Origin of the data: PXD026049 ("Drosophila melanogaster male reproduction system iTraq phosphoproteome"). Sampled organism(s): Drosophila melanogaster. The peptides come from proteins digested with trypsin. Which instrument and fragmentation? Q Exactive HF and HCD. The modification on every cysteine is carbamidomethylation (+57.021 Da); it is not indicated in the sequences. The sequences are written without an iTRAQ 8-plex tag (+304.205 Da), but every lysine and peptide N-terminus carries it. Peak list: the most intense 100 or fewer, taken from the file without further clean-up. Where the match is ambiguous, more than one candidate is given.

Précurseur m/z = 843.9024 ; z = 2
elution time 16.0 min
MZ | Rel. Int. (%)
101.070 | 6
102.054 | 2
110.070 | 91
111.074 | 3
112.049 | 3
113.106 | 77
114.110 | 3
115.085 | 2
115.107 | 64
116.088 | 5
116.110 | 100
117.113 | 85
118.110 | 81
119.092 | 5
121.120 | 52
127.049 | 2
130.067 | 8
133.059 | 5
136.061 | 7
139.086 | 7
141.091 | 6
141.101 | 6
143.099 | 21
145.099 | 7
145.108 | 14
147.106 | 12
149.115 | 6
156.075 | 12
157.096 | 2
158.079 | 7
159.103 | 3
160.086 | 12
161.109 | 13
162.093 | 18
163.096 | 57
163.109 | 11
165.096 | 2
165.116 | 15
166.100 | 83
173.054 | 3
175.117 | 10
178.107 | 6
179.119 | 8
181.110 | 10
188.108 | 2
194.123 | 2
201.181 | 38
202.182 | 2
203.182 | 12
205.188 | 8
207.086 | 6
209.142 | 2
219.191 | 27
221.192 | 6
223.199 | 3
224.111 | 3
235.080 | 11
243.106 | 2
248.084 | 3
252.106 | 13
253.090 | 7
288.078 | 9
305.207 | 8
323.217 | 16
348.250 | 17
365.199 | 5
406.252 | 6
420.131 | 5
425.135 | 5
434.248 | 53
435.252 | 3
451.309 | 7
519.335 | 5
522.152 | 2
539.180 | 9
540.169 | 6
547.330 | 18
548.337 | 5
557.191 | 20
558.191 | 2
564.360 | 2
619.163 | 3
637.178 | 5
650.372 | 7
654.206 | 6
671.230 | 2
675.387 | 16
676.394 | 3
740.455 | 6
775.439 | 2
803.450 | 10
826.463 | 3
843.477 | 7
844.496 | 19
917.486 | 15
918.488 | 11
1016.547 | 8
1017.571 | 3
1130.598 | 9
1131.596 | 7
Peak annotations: Imm-Q (101.070) | Imm-E (102.054) | Imm-H (110.070) | Imm-H isotope (111.074) | tag reporter (113.106) | tag reporter (114.110) | tag reporter (115.107) | tag reporter (116.110) | tag reporter (117.113) | tag reporter (118.110) | tag reporter (121.120) | y1 (133.059) | y2 (248.084) | y3-NH3 (288.078) | whole tag (305.207) | a1 (406.252) | y4 (420.131) | internal-HN[+0.9840]GD (425.135) | b1 (434.248) | b1 isotope (435.252) | a2 (519.335) | y5-H2O (539.180) | y5-NH3 (540.169) | b2 (547.330) | b2 isotope (548.337) | y5 (557.191) | y5 isotope (558.191) | y6-NH3 (654.206) | y6 (671.230) | b3 (675.387) | b3 isotope (676.394) | b4 (803.450) | b5 (917.486) | b5 isotope (918.488) | b6 (1016.547) | b7 (1130.598) | b7 isotope (1131.596)
Sequence: ELQQNVNHN[+0.9840]GDN (probable)
Calculated monoisotopic mass: 1685.7912 Da
Mass error: -0.6 ppm
Share of listed intensity explained: 56%
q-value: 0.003
Order taken from the database: N9-G10